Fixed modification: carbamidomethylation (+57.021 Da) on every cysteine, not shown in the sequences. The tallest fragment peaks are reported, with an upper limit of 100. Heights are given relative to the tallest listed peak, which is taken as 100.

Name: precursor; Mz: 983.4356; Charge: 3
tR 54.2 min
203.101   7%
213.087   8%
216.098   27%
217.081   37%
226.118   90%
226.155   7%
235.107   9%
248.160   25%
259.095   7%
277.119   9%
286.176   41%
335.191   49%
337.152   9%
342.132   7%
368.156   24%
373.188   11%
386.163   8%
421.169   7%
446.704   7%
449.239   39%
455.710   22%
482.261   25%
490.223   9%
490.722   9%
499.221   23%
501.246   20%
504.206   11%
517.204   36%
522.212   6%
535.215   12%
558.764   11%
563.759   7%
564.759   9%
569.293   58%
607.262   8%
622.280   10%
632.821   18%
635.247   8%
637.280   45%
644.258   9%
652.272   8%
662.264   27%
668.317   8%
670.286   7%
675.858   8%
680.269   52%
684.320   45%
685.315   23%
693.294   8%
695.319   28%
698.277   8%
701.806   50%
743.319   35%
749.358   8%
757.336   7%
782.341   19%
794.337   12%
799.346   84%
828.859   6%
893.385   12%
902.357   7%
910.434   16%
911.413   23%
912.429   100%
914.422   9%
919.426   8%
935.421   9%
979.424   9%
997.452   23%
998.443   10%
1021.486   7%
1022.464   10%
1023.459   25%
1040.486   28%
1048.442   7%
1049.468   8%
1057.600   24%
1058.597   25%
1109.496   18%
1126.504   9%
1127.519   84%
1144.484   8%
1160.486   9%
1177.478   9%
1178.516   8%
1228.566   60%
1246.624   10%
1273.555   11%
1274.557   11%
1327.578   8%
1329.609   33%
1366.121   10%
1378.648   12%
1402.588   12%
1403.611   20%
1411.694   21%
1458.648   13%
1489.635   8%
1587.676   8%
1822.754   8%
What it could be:
  SEPQFQGHSQSFEETTSQIDDSFSTK selected as M+1 (90%)
Modified residues: none; Calculated mass: 2946.2792 Da; Share of listed intensity explained: 49%; From protein: Beta/gamma crystallin domain-containing protein 1 (CRYBG1, Q9Y4K1); Location: 1829-1854; Taxon: Homo sapiens
Annotation: 912.429 [y8], 226.118 [PQ internal], 799.346 [y7], 1127.519 [y10], 1228.566 [y11], 569.293 [y5], 335.191 [y3], 684.320 [y6], 217.081 [b2], 1329.609 [y12], 1040.486 [y9], 216.098 [SQ internal], 248.160 [y2], 482.261 [y4], 1023.459 [y9-NH3], 911.413 [b8], 501.246 [PQFQ internal], 1109.496 [y10-H2O], 1458.648 [y13], 893.385 [b8-H2O], 373.188 [PQF internal], 1022.464 [y9-H2O], 998.443 [b9], 1366.121 [y24^2+], 490.722 [b9-H2O^2+], 1126.504 [b10], 277.119 [FE internal], 235.107 [SF internal], 1489.635 [b13], 1587.676 [y14], 607.262 [b11^2+], 203.101 [TT internal], 259.095 [EE internal]

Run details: The sample was obtained from Homo sapiens. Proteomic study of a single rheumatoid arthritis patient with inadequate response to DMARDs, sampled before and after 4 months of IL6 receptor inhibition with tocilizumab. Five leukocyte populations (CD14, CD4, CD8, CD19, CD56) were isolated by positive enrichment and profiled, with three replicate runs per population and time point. MS/MS fragmentation: HCD.